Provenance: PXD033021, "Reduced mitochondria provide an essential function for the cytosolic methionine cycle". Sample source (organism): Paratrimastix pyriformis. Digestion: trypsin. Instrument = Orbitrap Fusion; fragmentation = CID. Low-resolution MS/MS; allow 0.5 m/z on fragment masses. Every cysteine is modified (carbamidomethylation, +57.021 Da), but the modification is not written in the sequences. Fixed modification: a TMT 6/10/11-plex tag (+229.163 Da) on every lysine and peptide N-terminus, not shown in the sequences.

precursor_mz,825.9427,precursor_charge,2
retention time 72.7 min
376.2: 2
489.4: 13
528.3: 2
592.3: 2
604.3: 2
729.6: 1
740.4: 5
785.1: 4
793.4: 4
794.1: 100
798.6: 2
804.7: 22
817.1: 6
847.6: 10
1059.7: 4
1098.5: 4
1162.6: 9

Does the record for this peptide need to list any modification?
Yes. To report: oxidation on M2.

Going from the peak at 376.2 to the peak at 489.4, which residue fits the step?
Gap of 113.2 observed, consistent with residue mass 113.1 for leucine or isoleucine (L/I).

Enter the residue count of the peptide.
The peptide has 11 residues.

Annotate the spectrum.
- y1, 376.2
- y2, 489.4
- y6, 847.6
- y8, 1059.7
- b3, 592.3
- b9, 1162.6
- precursor-18^2, 817.1

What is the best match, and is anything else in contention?
  TM[+15.9949]NPDGSVDLK (confidence 0.99)